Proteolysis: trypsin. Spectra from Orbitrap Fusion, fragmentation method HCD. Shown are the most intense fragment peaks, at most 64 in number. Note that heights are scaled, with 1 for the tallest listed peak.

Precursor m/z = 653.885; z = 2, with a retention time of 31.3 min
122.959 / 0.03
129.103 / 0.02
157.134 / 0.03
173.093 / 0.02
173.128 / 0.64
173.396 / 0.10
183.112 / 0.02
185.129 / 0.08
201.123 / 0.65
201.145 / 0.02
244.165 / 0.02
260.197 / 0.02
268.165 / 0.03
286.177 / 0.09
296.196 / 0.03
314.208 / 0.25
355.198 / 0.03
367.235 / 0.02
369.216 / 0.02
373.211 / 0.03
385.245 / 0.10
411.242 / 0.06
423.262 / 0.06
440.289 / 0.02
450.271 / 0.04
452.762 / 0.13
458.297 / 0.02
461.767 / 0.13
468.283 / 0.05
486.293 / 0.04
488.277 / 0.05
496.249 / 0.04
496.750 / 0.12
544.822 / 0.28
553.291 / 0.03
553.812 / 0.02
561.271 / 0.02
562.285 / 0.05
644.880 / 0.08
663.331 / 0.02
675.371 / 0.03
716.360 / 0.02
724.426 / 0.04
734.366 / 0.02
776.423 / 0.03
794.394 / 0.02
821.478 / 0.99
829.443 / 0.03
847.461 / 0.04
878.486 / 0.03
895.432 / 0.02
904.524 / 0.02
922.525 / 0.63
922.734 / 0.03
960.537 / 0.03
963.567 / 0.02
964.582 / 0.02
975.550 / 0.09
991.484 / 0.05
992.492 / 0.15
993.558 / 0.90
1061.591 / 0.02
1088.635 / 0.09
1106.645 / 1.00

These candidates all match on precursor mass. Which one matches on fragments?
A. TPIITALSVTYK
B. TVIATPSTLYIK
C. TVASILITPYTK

B, namely TVIATPSTLYIK. The b and y ion matches total 0 for A, 13 for B and 2 for C.

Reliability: 0.99
Matched peaks:
* 1106.645 = y10+
* 821.478 = y7+
* 993.558 = y9+
* 201.123 = b2+
* 173.128 = a2+
* 922.525 = y8+
* 544.822 = y10-H2O++
* 314.208 = b3+
* 461.767 = y8++
* 452.762 = y8-H2O++
* 385.245 = b4+
* 1088.635 = y10-H2O+
* 975.550 = y9-H2O+
* 286.177 = int(IAT)
* 644.880 = prec-H2O++
* 185.129 = int(IA)
* 411.242 = y7++
* 423.262 = y3+
* 468.283 = b5-H2O+
* 562.285 = int(PSTLY)
* 488.277 = y9-H2O++
* 724.426 = y6+
* 486.293 = b5+
* 157.134 = int(IA-CO)
* 675.371 = int(PSTLYI)
* 296.196 = b3-H2O+
* 268.165 = int(IAT-H2O)
* 183.112 = b2-H2O+
* 367.235 = b4-H2O+
* 129.103 = y1-H2O+
* 458.297 = a5+
* 260.197 = y2+
* 173.093 = int(AT)